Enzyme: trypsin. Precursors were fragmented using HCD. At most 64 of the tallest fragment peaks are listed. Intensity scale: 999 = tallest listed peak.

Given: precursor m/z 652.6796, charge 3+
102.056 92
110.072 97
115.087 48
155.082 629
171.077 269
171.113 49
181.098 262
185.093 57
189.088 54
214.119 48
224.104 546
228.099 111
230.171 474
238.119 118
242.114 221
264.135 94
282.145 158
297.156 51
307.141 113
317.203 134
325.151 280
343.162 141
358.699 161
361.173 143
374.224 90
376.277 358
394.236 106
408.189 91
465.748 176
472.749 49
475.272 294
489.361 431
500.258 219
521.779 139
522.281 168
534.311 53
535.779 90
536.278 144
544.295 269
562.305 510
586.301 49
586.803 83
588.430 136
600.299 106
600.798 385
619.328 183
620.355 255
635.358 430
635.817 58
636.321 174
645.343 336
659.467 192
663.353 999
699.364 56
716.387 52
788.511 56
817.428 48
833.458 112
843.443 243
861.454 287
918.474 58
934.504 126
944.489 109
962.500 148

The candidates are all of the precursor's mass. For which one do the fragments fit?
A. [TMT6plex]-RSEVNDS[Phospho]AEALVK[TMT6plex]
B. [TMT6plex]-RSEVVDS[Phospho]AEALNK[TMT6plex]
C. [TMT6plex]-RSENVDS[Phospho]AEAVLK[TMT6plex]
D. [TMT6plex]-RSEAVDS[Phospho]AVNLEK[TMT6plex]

Chosen: C ([TMT6plex]-RSENVDS[Phospho]AEAVLK[TMT6plex]).

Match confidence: very high, 98%
Identified fragments: 376.277 y1, 489.361 y2, 588.430 y3, 659.467 y4, 788.511 y5, 716.387 b4, 358.699 b4^2, 465.748 b6^2, 699.364 b4-17, 500.258 b7-98^2, 535.779 b8-98^2, 600.299 b9-98^2, 635.817 b10-98^2, 102.056 E immonium, 230.171 whole tag